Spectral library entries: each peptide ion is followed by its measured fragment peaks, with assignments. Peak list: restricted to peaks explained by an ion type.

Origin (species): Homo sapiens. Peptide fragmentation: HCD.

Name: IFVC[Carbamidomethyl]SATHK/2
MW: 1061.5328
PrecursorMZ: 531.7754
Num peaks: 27
110.072 10 immonium H
120.081 60 immonium F
129.103 53 y1-H2O
130.087 7 y1-NH3
133.044 4 immonium C(cam)
147.113 11 y1
219.149 17 int FV-CO
233.165 100 a2
239.114 4 int TH
247.144 7 int FV
260.107 5 int VC[Carbamidomethyl]
261.160 67 b2
266.162 10 y2-H2O
284.172 19 y2
360.228 4 b3
385.219 11 y3
397.184 3 int SATH
456.260 6 y4
525.276 3 y5-H2O
543.290 21 y5
685.310 8 y6-H2O
686.297 4 y6-NH3
703.320 62 y6
784.378 9 y7-H2O
802.389 83 y7
931.447 3 y8-H2O
949.458 23 y8
Assignment confidence: confident

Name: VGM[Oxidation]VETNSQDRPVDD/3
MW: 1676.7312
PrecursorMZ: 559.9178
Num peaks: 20
116.034 7 y1-H2O
129.102 6 a2
134.045 64 y1
157.098 7 b2
198.086 7 int TN-H2O
205.064 15 int GM[Oxidation]
216.097 13 int TN
231.061 32 y2-H2O
249.072 83 y2
304.131 37 b3
312.158 10 int PVD
385.191 8 b4-H2O
403.201 19 b4
445.192 16 y4
468.249 9 b5-CH4SO
532.244 14 b5
583.282 17 y5-H2O
601.295 31 y5
716.321 100 y6
931.417 13 y8
Assignment confidence: confident

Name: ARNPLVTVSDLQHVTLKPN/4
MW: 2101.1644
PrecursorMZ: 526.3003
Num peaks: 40
110.072 7 immonium H
173.129 38 int VT-CO
183.114 5 int VT-H2O
201.124 17 int VT
211.120 5 b2-NH3
213.088 9 y2-NH3
220.125 11 b4^2
228.146 6 b2
230.114 93 y2
237.135 5 int HV
242.187 4 int LK
276.667 9 b5^2
316.150 5 int SDL
326.201 4 b6^2
342.189 100 b3
358.209 13 y3
367.720 4 b7-H2O^2
404.739 7 y7^2
439.242 9 b4
521.798 5 precursor-H2O^4
522.050 4 precursor-H2O^4 13C
524.332 17 a5
552.326 77 b5
572.342 16 y5
582.821 7 y10^2
617.827 5 y11-NH3^2
623.401 16 a6
626.339 57 y11^2
651.396 31 b6
671.410 10 y6
675.873 17 y12^2
717.889 6 y13-NH3^2
726.398 29 y13^2
734.433 16 b7-H2O
752.444 13 b7
767.424 4 y14-NH3^2
775.933 11 y14^2
776.430 13 y14^2 13C
808.469 13 y7
936.523 4 y8
Assignment confidence: confident